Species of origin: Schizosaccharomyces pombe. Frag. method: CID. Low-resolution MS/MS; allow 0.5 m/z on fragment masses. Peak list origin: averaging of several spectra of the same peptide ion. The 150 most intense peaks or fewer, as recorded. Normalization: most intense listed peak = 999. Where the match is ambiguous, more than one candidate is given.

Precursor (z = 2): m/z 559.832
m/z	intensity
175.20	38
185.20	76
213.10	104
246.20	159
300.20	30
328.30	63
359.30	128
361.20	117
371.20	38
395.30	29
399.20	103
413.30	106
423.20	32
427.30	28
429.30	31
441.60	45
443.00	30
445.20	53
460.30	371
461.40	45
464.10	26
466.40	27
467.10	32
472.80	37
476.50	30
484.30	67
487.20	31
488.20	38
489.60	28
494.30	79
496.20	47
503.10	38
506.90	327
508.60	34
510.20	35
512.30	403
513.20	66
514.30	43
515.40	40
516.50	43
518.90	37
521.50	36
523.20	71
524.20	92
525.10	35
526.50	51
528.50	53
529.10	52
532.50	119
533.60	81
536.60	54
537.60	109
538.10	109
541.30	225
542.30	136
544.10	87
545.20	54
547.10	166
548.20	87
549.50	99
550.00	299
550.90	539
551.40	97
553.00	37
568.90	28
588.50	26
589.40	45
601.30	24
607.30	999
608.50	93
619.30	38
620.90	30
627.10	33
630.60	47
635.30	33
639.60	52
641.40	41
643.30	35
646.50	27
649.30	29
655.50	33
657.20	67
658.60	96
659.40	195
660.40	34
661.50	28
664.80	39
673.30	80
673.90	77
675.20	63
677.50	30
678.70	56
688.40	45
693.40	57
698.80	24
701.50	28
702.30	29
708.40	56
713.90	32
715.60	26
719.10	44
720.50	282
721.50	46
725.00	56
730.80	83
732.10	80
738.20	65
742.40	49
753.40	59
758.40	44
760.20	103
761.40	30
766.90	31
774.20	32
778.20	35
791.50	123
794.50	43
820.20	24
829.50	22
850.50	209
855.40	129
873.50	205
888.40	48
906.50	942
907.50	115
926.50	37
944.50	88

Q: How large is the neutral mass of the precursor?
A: In daltons, 1117.649, from (m/z − 1.00728) × 2.

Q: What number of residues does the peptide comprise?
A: Residue count: 10.

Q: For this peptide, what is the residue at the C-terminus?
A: R = arginine.

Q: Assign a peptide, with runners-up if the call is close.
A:
  LVDALFTLAR	99%

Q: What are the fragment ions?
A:
| m/z | ion |
|---|---|
| 175.20 | y1 |
| 185.20 | a2 |
| 213.10 | b2 |
| 246.20 | y2 |
| 300.20 | a3 |
| 359.30 | y3 |
| 371.20 | a4 |
| 399.20 | b4 |
| 460.30 | y4 |
| 461.40 | y4 13C |
| 512.30 | b5 |
| 513.20 | b5 13C |
| 550.90 | precursor-H2O++ |
| 589.40 | y5-H2O |
| 607.30 | y5 |
| 641.40 | b6-H2O |
| 659.40 | b6 |
| 660.40 | b6 13C |
| 720.50 | y6 |
| 721.50 | y6 13C |
| 742.40 | b7-H2O |
| 791.50 | y7 |
| 873.50 | b8 |
| 906.50 | y8 |
| 907.50 | y8 13C |
| 926.50 | b9-H2O |
| 944.50 | b9 |

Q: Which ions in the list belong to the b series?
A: b2, b4, b5, b6, b8 and b9.

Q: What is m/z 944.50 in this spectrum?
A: Ion b9 is the peak at m/z 944.50: the first 9 residues (LVDALFTLA), charge 1+.